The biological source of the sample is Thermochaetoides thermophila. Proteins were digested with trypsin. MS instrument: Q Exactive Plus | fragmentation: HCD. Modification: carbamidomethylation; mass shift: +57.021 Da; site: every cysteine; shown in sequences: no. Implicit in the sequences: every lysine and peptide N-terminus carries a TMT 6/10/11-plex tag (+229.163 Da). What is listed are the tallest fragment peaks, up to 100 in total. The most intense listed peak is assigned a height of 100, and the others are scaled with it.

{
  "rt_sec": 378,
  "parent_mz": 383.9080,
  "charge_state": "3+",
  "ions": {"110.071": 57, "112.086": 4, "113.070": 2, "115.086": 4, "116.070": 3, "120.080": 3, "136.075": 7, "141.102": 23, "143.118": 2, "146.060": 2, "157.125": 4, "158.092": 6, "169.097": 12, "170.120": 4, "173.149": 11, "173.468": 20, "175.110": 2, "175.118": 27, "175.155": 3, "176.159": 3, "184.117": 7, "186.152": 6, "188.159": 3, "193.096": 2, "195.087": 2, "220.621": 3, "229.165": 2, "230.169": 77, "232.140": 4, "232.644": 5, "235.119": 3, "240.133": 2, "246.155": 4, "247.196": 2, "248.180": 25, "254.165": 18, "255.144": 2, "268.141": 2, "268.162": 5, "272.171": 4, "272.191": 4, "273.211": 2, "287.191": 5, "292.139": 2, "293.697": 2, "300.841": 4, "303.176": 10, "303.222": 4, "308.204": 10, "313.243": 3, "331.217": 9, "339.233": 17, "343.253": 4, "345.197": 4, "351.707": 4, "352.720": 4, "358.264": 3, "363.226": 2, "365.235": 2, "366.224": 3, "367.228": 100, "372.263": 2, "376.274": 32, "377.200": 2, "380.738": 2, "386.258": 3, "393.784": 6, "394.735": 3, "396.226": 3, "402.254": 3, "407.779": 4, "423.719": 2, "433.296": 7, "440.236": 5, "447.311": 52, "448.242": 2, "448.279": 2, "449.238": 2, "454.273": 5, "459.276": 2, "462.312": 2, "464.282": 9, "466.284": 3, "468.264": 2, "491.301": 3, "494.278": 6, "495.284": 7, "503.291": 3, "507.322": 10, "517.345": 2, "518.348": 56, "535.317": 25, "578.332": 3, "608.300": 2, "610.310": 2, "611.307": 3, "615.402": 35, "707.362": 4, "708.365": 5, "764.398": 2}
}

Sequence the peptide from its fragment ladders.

Precursor record: m/z 383.9080 | charge 3+ | neutral mass 1148.702 Da.

y series (read from the C-terminus; start 19.018, water plus a proton):
y1 376.274: +357.256 = K(+229.16)
y2 447.311: +71.037 = A
y3 518.348: +71.037 = A
y4 615.402: +97.054 = P
Interval from the last y ion to the full peptide (MH+): 534.31 = residues left unassigned

b series, N-terminal end first, starting from the mass of a proton (1.007):
b1 367.228: +366.221 = H with the terminal +229.16
b2 464.282: +97.054 = P
b3 535.317: +71.035 = A

HPAPAAK is the matched peptide, and its calculated mass is 1148.707 Da.

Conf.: 0.95
Peak labels: 376.274 = y1 +K, 447.311 = y2 +A, 518.348 = y3 +A, 615.402 = y4 +P, 308.204 = y4²⁺, 367.228 = b1 +H, 184.117 = b1²⁺, 464.282 = b2 +P, 232.644 = b2²⁺, 535.317 = b3 +A, 268.162 = b3²⁺, 358.264 = y1-H2O, 339.233 = a1, 507.322 = a3, 141.102 = internal-PA-CO, 169.097 = internal-PA, 240.133 = internal-APA, 110.071 = imm(H), 230.169 = intact tag